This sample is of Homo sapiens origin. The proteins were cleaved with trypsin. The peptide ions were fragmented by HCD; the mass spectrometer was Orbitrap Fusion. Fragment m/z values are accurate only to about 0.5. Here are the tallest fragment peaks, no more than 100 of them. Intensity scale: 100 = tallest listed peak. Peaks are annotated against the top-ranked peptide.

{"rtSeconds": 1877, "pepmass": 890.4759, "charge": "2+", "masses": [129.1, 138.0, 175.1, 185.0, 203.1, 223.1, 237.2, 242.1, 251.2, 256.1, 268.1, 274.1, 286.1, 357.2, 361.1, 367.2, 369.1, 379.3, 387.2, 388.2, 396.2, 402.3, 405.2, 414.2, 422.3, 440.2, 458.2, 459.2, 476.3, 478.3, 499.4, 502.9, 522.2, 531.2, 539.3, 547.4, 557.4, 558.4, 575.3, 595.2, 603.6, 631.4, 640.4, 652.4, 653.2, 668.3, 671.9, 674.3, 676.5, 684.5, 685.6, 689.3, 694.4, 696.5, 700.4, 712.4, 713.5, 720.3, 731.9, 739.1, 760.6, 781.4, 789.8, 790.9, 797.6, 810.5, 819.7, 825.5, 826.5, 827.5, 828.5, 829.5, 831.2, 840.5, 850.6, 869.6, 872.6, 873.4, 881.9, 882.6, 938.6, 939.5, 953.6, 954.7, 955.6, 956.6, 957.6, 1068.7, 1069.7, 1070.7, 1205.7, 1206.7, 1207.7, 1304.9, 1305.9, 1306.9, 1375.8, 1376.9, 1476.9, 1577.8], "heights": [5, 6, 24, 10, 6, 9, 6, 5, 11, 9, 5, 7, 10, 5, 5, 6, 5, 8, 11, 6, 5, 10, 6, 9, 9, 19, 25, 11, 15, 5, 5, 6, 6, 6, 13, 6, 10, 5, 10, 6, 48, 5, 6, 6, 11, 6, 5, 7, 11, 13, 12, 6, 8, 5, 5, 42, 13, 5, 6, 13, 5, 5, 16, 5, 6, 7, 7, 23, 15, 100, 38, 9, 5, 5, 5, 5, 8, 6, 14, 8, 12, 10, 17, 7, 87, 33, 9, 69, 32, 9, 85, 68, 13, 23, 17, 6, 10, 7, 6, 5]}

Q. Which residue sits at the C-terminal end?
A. That is arginine (R).

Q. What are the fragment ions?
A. 402.3 y3, 827.5 y7, 955.6 y8, 478.3 y8^2, 1068.7 y9, 1205.7 y10, 603.6 y10^2, 1304.9 y11, 653.2 y11^2, 1375.8 y12, 1476.9 y13, 739.1 y13^2, 789.8 y14^2, 203.1 b2, 405.2 b4, 476.3 b5, 575.3 b6, 712.4 b7, 825.5 b8, 953.6 b9, 810.5 y7-NH3, 938.6 y8-NH3, 185.0 b2-H2O, 286.1 b3-H2O, 387.2 b4-H2O, 458.2 b5-H2O, 557.4 b6-H2O, 694.4 b7-H2O, 547.4 a6, 684.5 a7, 175.1 a2 or y1, 826.5 b8 iso1, 828.5 y7 iso1, 954.7 b9 iso1, 956.6 y8 iso1, 1069.7 y9 iso1, 1206.7 y10 iso1, 1305.9 y11 iso1, 1376.9 y12 iso1

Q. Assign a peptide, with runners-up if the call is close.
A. TTTTAVHIQPAQEQVR - 99%

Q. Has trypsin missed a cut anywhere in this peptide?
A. Zero missed sites.

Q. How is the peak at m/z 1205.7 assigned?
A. It is y10 at m/z 1205.7: the last 10 residues (HIQPAQEQVR), charge 1+.

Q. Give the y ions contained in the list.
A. y3, y7, y8, y9, y10, y11, y12, y13 and y14.

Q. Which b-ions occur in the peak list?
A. b2, b4, b5, b6, b7, b8 and b9.